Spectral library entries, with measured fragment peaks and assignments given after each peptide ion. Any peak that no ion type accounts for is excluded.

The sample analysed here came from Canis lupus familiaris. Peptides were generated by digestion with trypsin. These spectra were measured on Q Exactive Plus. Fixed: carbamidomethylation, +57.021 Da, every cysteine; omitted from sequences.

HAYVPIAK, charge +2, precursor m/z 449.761
70.07 71 immonium P
72.08 15 immonium V
84.08 32 immonium K-NH3
86.10 86 immonium L/I
101.11 4 immonium K
110.07 100 immonium H
129.10 46 y1-H2O
136.08 4 immonium Y
147.11 40 y1
181.11 20 a2
183.15 10 internal-PI-CO
209.10 44 b2
211.14 8 internal-PI
218.15 37 y2
235.11 6 internal-AY
282.18 10 internal-PIA
284.65 6 b5++
331.23 2 y3
334.18 2 internal-AYV
372.17 21 b3
428.29 28 y4
443.24 8 a4
471.23 51 b4
568.29 3 b5
681.37 3 b6
690.42 2 y6
761.45 4 y7
Est. probability: 0.99

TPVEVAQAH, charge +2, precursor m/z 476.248
70.07 100 immonium P
72.08 44 immonium V
74.06 20 a1
84.04 12 immonium E-H2O
101.07 8 immonium Q
102.06 6 immonium E
110.07 38 immonium H
156.08 50 y1
169.13 38 internal-PV-CO
171.11 29 a2
197.13 16 internal-PV
199.11 20 b2
201.12 21 internal-VE-CO
227.11 22 y2
229.12 9 internal-VE
298.18 5 b3
299.17 5 internal-VAQ
300.16 3 internal-EVA
326.17 8 internal-PVE
328.19 3 internal-VEV
338.14 6 y3-NH3
355.17 4 y3
425.72 8 y8++
426.21 12 y4
525.28 10 y5
654.32 16 y6
753.39 10 y7
Est. probability: 0.99

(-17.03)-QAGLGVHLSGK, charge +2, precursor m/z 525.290
84.04 8 a1
84.08 22 immonium K-NH3
86.10 100 immonium L/I
101.07 3 immonium Q
110.07 31 immonium H
129.10 23 y1-H2O
147.11 18 y1
155.08 15 a2
183.08 7 b2
204.13 11 y2
271.16 5 y5++
291.17 20 y3
294.16 15 internal-GVH
325.19 14 a4
338.18 3 internal-HLS
349.20 6 y7++
353.18 10 b4
404.25 12 y4
407.24 6 internal-LGVH
410.20 14 b5
541.31 16 y5
640.38 4 y6
646.33 9 b7
697.40 20 y7
Est. probability: 0.99

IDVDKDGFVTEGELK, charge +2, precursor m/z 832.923
120.08 15 immonium F
129.10 100 y1-H2O
147.11 58 y1
187.07 9 internal-EG
187.11 15 internal-DV-CO
201.12 25 a2
215.10 17 internal-DV
229.12 83 b2
231.10 7 internal-TE
244.13 38 internal-DK
260.20 58 y2
316.11 6 internal-EGE
320.12 10 internal-DGF
328.19 11 b3
330.13 17 internal-DVD
359.16 8 internal-DKD
417.16 9 internal-TEGE
419.19 7 internal-DGFV
443.21 19 b4
446.26 38 y4
458.22 12 internal-DVDK
575.30 22 y5
611.82 21 y11++
668.32 8 b6-H2O
669.33 16 y12++
676.35 53 y6
686.33 12 b6
718.86 12 y13++
719.37 14 y13++ isotope
775.42 27 y7
823.92 6 prec-H2O++
824.41 7 prec-NH3++
890.43 12 b8
922.48 12 y8
979.51 51 y9
989.50 7 b9
1094.54 66 y10
1222.64 18 y11
1337.66 25 y12
Est. probability: 0.99